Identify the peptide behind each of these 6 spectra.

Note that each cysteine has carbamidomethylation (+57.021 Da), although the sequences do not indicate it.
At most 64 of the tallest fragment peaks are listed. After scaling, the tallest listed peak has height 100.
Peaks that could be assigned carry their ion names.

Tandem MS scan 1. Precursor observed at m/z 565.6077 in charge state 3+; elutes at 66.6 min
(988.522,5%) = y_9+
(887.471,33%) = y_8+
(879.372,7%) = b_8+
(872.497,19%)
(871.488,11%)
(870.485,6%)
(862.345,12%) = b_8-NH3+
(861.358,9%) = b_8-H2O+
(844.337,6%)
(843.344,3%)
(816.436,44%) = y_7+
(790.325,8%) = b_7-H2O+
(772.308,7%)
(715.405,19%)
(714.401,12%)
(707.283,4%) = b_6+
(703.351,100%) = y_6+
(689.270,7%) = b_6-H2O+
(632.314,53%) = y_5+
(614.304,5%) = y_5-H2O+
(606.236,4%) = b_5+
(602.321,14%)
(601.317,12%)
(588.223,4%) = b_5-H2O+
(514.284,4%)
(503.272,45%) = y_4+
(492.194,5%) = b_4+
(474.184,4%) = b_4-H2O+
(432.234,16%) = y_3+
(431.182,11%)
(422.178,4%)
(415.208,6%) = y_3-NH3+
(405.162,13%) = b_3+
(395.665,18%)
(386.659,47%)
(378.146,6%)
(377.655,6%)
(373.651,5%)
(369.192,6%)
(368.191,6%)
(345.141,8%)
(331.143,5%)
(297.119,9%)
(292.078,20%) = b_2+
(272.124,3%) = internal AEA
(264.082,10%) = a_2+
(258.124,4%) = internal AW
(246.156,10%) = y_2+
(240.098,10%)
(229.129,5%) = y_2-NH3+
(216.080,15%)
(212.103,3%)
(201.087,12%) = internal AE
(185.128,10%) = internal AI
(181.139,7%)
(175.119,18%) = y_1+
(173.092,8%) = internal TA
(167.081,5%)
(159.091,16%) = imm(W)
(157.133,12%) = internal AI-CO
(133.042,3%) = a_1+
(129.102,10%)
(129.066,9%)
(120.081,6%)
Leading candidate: CMLSNTTAIAEAWAR
Match confidence: 0.99
Close rivals: n/a
Formula: C71H115N21O23S2 | Explained intensity: 62%

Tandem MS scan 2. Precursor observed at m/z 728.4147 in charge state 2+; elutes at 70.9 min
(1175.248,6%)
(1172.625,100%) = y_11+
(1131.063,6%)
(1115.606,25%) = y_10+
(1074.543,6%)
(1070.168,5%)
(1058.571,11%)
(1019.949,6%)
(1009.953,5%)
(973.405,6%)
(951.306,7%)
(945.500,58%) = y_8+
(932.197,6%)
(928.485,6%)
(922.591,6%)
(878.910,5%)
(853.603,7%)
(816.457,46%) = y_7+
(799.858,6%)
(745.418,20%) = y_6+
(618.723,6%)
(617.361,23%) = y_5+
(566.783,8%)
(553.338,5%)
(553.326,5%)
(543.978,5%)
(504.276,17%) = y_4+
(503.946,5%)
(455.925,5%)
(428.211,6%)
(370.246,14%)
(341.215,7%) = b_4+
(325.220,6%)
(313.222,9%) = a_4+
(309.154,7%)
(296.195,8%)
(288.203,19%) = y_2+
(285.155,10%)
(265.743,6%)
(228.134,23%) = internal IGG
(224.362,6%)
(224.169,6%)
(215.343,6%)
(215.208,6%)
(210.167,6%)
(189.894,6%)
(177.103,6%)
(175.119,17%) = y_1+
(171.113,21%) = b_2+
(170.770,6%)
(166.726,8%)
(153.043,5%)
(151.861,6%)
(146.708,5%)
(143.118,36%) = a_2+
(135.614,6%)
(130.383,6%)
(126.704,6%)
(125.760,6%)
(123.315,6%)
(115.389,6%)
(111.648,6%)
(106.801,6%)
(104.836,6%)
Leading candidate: GLIGGLEAQLSELR
Match confidence: 0.99
Close rivals: n/a
Formula: C63H110N18O21 | Explained intensity: 57%

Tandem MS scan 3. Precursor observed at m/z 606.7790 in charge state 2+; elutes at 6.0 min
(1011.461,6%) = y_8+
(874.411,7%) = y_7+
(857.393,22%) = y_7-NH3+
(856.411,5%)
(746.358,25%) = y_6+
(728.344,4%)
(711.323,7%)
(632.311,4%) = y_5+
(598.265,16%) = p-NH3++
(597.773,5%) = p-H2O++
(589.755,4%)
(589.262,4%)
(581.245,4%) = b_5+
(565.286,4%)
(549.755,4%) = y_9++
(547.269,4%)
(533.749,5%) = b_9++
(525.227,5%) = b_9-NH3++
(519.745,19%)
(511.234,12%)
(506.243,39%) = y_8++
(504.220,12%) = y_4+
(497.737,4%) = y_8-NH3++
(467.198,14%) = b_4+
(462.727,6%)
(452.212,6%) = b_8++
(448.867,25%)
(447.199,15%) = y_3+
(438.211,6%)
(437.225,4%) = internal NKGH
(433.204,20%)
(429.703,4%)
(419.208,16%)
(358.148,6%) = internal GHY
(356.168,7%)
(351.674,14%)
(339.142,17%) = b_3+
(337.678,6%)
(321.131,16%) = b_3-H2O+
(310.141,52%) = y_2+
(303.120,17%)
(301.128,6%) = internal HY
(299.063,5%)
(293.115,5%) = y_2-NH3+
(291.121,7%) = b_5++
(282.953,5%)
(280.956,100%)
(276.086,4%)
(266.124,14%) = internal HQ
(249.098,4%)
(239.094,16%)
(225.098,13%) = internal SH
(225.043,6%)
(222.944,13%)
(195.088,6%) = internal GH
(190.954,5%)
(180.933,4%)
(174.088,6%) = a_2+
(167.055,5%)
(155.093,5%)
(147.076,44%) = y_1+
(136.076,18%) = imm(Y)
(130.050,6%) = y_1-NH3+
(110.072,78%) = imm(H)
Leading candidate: NSHQNKGHYQ
Match confidence: 0.99
Close rivals: n/a
Formula: C50H73N19O17 | Explained intensity: 58%

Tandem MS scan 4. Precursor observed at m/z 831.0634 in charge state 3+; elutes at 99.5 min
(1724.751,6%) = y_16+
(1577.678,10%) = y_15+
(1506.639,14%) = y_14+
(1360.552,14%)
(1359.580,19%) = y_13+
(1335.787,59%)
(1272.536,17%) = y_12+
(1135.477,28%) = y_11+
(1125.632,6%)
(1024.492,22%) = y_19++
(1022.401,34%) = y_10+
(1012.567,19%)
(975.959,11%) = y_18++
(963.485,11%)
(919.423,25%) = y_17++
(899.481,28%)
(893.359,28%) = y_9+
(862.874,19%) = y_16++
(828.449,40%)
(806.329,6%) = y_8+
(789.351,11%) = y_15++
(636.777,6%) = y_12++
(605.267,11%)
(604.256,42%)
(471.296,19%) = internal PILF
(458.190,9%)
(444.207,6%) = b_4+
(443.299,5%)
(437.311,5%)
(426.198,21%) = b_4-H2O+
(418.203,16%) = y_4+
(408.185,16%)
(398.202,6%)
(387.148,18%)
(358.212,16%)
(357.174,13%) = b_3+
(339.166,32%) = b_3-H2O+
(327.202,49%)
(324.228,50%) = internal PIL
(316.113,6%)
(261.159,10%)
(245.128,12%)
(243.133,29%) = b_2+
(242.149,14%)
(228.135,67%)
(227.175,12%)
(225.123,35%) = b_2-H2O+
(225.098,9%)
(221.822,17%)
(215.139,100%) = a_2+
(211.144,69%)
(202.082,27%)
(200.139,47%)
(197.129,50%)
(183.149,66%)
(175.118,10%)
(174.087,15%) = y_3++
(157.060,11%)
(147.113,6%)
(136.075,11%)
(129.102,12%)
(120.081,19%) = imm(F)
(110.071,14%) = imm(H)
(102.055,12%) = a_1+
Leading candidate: ELNSPILFAFSHLESSDGEAGRD
Match confidence: 0.99
Close rivals: n/a
Formula: C108H163N29O39 | Explained intensity: 44%

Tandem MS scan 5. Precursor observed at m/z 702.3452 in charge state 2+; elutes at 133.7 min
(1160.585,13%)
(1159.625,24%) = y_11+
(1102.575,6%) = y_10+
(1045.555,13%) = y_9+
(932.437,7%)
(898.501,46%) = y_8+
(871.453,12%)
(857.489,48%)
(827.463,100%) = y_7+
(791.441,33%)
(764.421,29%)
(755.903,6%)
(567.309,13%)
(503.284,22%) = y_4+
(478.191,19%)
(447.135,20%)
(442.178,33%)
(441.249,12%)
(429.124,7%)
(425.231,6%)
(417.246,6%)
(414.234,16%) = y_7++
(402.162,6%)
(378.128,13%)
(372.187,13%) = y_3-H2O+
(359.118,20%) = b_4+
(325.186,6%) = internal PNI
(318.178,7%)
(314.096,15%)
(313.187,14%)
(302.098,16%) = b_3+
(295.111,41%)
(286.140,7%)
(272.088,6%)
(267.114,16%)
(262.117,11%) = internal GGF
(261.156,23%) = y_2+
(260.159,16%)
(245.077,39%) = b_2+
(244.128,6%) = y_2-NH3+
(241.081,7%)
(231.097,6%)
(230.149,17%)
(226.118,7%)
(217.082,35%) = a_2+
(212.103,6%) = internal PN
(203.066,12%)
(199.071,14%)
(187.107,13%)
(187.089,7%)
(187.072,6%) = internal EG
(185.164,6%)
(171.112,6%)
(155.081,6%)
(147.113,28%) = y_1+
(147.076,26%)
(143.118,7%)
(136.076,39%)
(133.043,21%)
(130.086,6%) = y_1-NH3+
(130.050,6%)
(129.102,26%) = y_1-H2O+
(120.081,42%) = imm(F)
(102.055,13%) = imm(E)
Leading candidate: DEGGFAPNILENK
Match confidence: 0.99
Close rivals: n/a
Formula: C61H94N16O22 | Explained intensity: 46%
Probably mixed in: DSEDVPMVLVGNK/2 at m/z 701.85, with b_2+ 203.066, y_3+ 318.178, y_4+ 417.246, b_4+ 447.135, y_8+ 857.489

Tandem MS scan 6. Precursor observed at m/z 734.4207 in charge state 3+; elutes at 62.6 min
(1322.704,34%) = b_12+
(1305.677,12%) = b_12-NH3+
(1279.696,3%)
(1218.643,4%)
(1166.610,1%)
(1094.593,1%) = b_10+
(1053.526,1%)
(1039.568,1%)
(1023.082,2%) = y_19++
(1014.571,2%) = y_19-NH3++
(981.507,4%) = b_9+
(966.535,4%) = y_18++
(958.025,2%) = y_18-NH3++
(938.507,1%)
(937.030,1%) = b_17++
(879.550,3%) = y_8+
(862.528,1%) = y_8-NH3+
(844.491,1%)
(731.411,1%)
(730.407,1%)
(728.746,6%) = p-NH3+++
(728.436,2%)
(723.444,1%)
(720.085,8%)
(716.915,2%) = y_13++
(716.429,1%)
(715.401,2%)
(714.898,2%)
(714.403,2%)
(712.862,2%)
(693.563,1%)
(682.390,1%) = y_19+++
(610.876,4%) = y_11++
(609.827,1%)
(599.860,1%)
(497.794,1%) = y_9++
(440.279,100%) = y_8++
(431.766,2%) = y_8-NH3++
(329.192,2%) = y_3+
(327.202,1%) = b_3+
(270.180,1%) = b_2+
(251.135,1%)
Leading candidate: [+43.0058]-IIGATNRPDIIDPAILRPGR
Match confidence: 0.90
Close rivals: n/a
Formula: C96H165N31O28 | Explained intensity: 83%

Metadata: This sample is of Homo sapiens origin. The fragmentation method was HCD.